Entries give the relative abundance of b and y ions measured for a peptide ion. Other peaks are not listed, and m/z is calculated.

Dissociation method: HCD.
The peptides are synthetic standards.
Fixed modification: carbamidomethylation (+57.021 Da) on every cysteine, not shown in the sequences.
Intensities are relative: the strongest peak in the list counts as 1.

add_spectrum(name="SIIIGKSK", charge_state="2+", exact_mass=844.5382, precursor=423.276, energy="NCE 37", mz=[147.113, 201.123, 234.145, 266.676, 314.207, 323.218, 350.224, 362.240, 419.261, 532.345, 645.429, 758.513], ab=[0.08, 0.76, 0.52, 0.02, 0.09, 0.02, 0.03, 0.18, 1.00, 0.79, 0.56, 0.01], ion=["y(1)", "b(2)", "y(2)", "y(5)++", "b(3)", "y(6)++", "b(7)++", "y(3)", "y(4)", "y(5)", "y(6)", "y(7)"])

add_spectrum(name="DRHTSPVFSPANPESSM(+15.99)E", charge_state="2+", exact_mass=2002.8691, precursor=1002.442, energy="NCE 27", mz=[148.060, 272.135, 295.096, 382.128, 469.160, 510.242, 597.274, 655.318, 695.255, 793.395, 811.882, 928.915, 940.464, 977.388, 1027.496, 1064.420, 1195.585, 1309.628], ab=[0.08, 0.10, 0.27, 0.18, 0.12, 0.14, 0.43, 0.18, 1.00, 0.41, 0.18, 0.28, 0.54, 0.64, 0.69, 0.30, 0.19, 0.58], ion=["y(1)", "b(2)", "y(2)", "y(3)", "y(4)", "b(4)", "b(5)", "b(12)++", "y(6)", "b(7)", "b(15)++", "b(17)++", "b(8)", "y(9)", "b(9)", "y(10)", "b(11)", "b(12)"])

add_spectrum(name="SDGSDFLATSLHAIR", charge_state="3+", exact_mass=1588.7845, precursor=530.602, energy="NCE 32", mz=[175.119, 203.066, 248.653, 260.088, 288.203, 305.195, 347.120, 348.711, 359.240, 399.235, 434.754, 462.147, 491.296, 496.299, 564.830, 609.215, 609.383, 622.343, 665.859, 694.370, 696.415, 751.884, 797.463, 868.500, 981.584, 1128.652], ab=[0.17, 0.71, 0.09, 0.34, 0.08, 0.03, 0.04, 0.08, 0.20, 0.22, 0.42, 0.04, 0.33, 0.43, 0.22, 0.02, 0.17, 0.17, 0.09, 0.26, 0.44, 0.04, 0.71, 1.00, 0.27, 0.03], ion=["y(1)", "b(2)", "y(4)++", "b(3)", "y(2)", "y(5)++", "b(4)", "y(6)++", "y(3)", "y(7)++", "y(8)++", "b(5)", "y(9)++", "y(4)", "y(10)++", "b(6)", "y(5)", "y(11)++", "y(12)++", "y(13)++", "y(6)", "y(14)++", "y(7)", "y(8)", "y(9)", "y(10)"])

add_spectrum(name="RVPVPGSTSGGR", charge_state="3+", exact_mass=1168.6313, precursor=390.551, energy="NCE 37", mz=[175.119, 177.118, 232.140, 256.177, 289.162, 353.230, 359.678, 376.194, 452.298, 477.242, 549.351, 564.274, 606.372, 621.295, 693.404, 718.348], ab=[0.17, 0.05, 0.03, 1.00, 0.15, 0.07, 0.03, 0.29, 0.65, 0.15, 0.01, 0.18, 0.09, 0.45, 0.01, 0.17], ion=["y(1)", "b(3)++", "y(2)", "b(2)", "y(3)", "b(3)", "y(8)++", "y(4)", "b(4)", "y(5)", "b(5)", "y(6)", "b(6)", "y(7)", "b(7)", "y(8)"])

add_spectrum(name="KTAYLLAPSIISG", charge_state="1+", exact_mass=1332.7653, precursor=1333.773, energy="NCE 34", mz=[230.150, 301.187, 464.250, 573.324, 577.334, 644.361, 690.419, 761.456, 945.540, 1058.625, 1171.708], ab=[0.06, 0.13, 0.14, 0.24, 0.46, 0.09, 0.59, 1.00, 0.11, 0.11, 0.09], ion=["b(2)", "b(3)", "b(4)", "y(6)", "b(5)", "y(7)", "b(6)", "b(7)", "b(9)", "b(10)", "b(11)"])

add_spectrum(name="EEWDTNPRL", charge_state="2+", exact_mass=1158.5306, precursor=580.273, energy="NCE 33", mz=[132.102, 259.092, 288.203, 385.256, 451.230, 499.299, 600.346, 715.373, 901.453, 1030.495], ab=[0.01, 0.15, 0.03, 0.59, 0.02, 0.35, 0.84, 1.00, 0.75, 0.03], ion=["y(1)", "b(2)", "y(2)", "y(3)", "y(7)++", "y(4)", "y(5)", "y(6)", "y(7)", "y(8)"])

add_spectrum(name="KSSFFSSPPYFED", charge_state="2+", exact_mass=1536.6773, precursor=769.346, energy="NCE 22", mz=[134.045, 216.134, 263.087, 303.166, 410.156, 434.714, 450.235, 483.240, 564.772, 573.219, 597.303, 638.306, 670.272, 684.335, 702.827, 767.325, 771.367, 854.357, 868.420, 941.389, 965.473, 1088.457, 1128.536, 1275.604, 1322.558], ab=[0.01, 0.02, 0.33, 0.01, 0.39, 0.03, 0.10, 0.06, 0.08, 0.03, 0.20, 0.36, 0.13, 0.24, 0.66, 1.00, 0.88, 0.18, 0.11, 0.10, 0.03, 0.06, 0.70, 0.58, 0.01], ion=["y(1)", "b(2)", "y(2)", "b(3)", "y(3)", "b(8)++", "b(4)", "b(9)++", "b(10)++", "y(4)", "b(5)", "b(11)++", "y(5)", "b(6)", "b(12)++", "y(6)", "b(7)", "y(7)", "b(8)", "y(8)", "b(9)", "y(9)", "b(10)", "b(11)", "y(11)"])

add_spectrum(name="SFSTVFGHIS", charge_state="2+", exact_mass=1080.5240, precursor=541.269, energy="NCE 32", mz=[110.071, 219.134, 235.108, 322.140, 356.193, 413.214, 560.283, 659.351, 760.399, 847.431], ab=[0.15, 0.07, 0.76, 0.16, 0.39, 0.41, 0.77, 0.42, 0.26, 1.00], ion=["imm(H)", "y(2)", "b(2)", "b(3)", "y(3)", "y(4)", "y(5)", "y(6)", "y(7)", "y(8)"])

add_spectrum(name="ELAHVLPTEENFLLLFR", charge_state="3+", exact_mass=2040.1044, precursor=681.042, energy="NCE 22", mz=[175.119, 322.187, 404.758, 431.245, 435.271, 495.766, 548.355, 560.288, 617.309, 661.440, 663.382, 689.872, 690.843, 747.385, 803.927, 808.508, 860.469, 899.996, 922.551, 990.525, 1051.594, 1119.568, 1233.611], ab=[0.14, 0.42, 0.10, 0.08, 0.57, 0.10, 1.00, 0.19, 0.55, 0.90, 0.58, 0.21, 0.84, 0.41, 0.23, 0.31, 0.14, 0.16, 0.26, 0.14, 0.14, 0.17, 0.17], ion=["y(1)", "y(2)", "y(6)++", "b(8)++", "y(3)", "b(9)++", "y(4)", "b(10)++", "b(11)++", "y(5)", "b(6)", "y(11)++", "b(12)++", "b(13)++", "b(14)++", "y(6)", "b(15)++", "y(15)++", "y(7)", "b(9)", "y(8)", "b(10)", "b(11)"])

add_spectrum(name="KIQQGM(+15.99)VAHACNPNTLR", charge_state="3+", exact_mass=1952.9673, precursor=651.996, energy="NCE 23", mz=[175.119, 242.186, 370.245, 505.266, 540.785, 541.762, 600.346, 620.800, 677.821, 714.389, 728.843, 792.872, 856.901, 872.466, 874.420, 890.435, 913.443, 945.457, 1082.516], ab=[0.10, 0.07, 0.05, 0.39, 0.39, 0.22, 0.17, 0.08, 0.28, 0.08, 0.24, 0.28, 0.89, 0.08, 0.28, 0.19, 1.00, 0.33, 0.07], ion=["y(1)", "b(2)", "b(3)", "b(9)++", "b(10)++", "y(9)++", "y(5)", "b(11)++", "b(12)++", "y(6)", "y(13)++", "y(14)++", "y(15)++", "b(8)", "y(7)", "b(16)++", "y(16)++", "y(8)", "y(9)"])

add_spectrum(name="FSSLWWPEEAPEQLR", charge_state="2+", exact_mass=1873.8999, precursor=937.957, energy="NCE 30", mz=[175.119, 235.108, 288.203, 322.140, 416.262, 435.224, 486.243, 534.770, 621.303, 627.809, 642.357, 713.394, 807.382, 842.437, 971.479, 1068.532, 1254.611, 1440.691], ab=[0.01, 0.02, 0.01, 0.03, 0.02, 0.03, 0.01, 0.04, 0.07, 0.04, 0.09, 0.08, 0.04, 0.05, 0.04, 1.00, 0.26, 0.06], ion=["y(1)", "b(2)", "y(2)", "b(3)", "y(3)", "b(4)", "y(8)++", "y(9)++", "b(5)", "y(10)++", "y(5)", "y(6)", "b(6)", "y(7)", "y(8)", "y(9)", "y(10)", "y(11)"])

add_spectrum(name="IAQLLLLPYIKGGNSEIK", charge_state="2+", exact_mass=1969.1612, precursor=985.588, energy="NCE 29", mz=[147.113, 185.128, 260.197, 313.187, 426.271, 539.355, 603.330, 652.439, 659.872, 704.357, 716.414, 765.523, 772.956, 829.498, 832.452, 893.527, 929.046, 945.536, 1108.600, 1138.723, 1205.652, 1318.737, 1431.821, 1544.905, 1657.989], ab=[0.04, 0.02, 0.06, 0.29, 0.25, 0.35, 0.06, 0.39, 0.01, 0.12, 0.03, 0.11, 0.02, 0.03, 0.08, 0.02, 0.03, 0.03, 0.03, 0.01, 1.00, 0.30, 0.20, 0.10, 0.04], ion=["y(1)", "b(2)", "y(2)", "b(3)", "b(4)", "b(5)", "y(11)++", "b(6)", "y(12)++", "y(7)", "y(13)++", "b(7)", "y(14)++", "y(15)++", "y(8)", "y(16)++", "y(17)++", "y(9)", "y(10)", "b(10)", "y(11)", "y(12)", "y(13)", "y(14)", "y(15)"])

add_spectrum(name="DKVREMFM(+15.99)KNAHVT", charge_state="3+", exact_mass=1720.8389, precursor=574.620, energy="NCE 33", mz=[110.071, 120.066, 214.119, 219.134, 244.129, 250.153, 314.674, 335.188, 343.198, 356.193, 380.195, 408.705, 427.230, 453.729, 482.239, 527.246, 541.273, 547.760, 591.294, 628.341, 669.368, 683.834, 690.332, 739.866, 752.363, 759.382, 816.403, 906.450, 1053.486], ab=[0.31, 0.31, 0.02, 0.44, 0.16, 0.02, 0.05, 0.06, 0.07, 0.18, 0.11, 0.06, 0.08, 0.18, 0.05, 0.07, 0.34, 0.03, 0.08, 0.08, 0.20, 0.08, 0.08, 0.26, 1.00, 0.16, 0.06, 0.15, 0.06], ion=["imm(H)", "y(1)", "y(4)++", "y(2)", "b(2)", "b(4)++", "b(5)++", "y(6)++", "b(3)", "y(3)", "b(6)++", "y(7)++", "y(4)", "b(7)++", "y(8)++", "b(8)++", "y(5)", "y(9)++", "b(9)++", "b(5)", "y(6)", "b(11)++", "y(11)++", "y(12)++", "b(12)++", "b(6)", "y(7)", "b(7)", "b(8)"])